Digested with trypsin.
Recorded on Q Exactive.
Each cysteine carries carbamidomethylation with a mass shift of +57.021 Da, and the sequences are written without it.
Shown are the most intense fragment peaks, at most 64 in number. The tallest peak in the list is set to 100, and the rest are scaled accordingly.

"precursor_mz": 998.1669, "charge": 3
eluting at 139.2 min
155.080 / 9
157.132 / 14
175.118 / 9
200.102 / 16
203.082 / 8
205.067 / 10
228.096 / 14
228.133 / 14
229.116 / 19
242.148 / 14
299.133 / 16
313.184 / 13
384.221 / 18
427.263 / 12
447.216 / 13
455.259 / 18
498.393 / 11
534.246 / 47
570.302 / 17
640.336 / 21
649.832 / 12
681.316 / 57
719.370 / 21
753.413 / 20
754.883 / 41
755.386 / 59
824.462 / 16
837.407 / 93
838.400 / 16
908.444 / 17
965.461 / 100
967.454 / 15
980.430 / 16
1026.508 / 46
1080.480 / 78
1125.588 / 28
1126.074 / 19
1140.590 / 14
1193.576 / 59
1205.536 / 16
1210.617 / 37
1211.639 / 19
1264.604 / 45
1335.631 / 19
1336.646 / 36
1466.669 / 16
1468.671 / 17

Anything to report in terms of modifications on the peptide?
None.

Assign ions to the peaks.
447.216 y4 | 534.246 y5 +S | 681.316 y6 +F | 837.407 y8 +GV | 908.444 y9 +A | 965.461 y10 +G | 1080.480 y11 +D | 1193.576 y12 +I | 1264.604 y13 +A | 1335.631 y14 +A | 1466.669 y15 +M | 242.148 b3 +ALG | 313.184 b4 +A | 384.221 b5 +A | 455.259 b6 +A | 640.336 b8 +GQ | 753.413 b9 +I | 824.462 b10 +A | 1026.508 b12 +SD | 1210.617 b14 +LA | 157.132 a2 | 427.263 a6 | 200.102 int. GAA | 203.082 int. AM | 228.133 int. AGV | 229.116 int. DL

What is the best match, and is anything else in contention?
ALGAAAGQIASDLASGTAMAAIDGAGVFSNGEK
Confidence: probable, 90%
Competing matches: none in contention

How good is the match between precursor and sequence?
The theoretical value, m/z 998.1609, yields a relative error of +6.0 ppm.

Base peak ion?
The ion y10 gives the peak at m/z 965.461; it corresponds to the last 10 residues (GAGVFSNGEK), charge 1+.

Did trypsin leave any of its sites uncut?
No, none.

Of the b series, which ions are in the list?
b3, b4, b5, b6, b8, b9, b10, b12 and b14.